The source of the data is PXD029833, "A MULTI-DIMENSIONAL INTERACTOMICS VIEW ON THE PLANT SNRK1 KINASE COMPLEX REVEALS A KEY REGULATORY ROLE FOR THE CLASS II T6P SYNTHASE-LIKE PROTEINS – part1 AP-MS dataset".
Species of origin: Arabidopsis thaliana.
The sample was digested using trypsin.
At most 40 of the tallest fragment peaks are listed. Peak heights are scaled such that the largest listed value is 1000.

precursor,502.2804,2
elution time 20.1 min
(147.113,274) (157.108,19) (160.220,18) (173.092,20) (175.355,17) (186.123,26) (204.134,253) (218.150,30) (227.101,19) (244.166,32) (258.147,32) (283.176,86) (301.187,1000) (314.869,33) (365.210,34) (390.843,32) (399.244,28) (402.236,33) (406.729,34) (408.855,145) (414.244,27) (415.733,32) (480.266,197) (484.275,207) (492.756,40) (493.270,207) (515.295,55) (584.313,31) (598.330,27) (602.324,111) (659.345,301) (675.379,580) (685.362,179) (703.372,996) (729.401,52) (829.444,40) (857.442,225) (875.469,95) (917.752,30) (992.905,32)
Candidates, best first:
* RTGVTSTPGK (confidence 99%)
Modified residues: none
Formula: C41H74N14O15
Cleavages seen: 6 of 9
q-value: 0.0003
Precursor neutral mass: 1002.546 Da
Order not fixed by the main ion series: R1-V4
Peak annotations: y(1) = 147.11, y(2) = 204.13, y(3) = 301.19, y(4) = 402.24, b(4) = 414.24, b(5) = 515.30, b(5)++ = 258.15, b(6) = 602.32, b(7) = 703.37, b(9) = 857.44, y(2)-H2O = 186.12, y(3)-H2O = 283.18, y(9)-H2O = 829.44, b(6)-H2O = 584.31, b(7)-H2O = 685.36, a(7) = 675.38, precursor-H2O++ = 493.27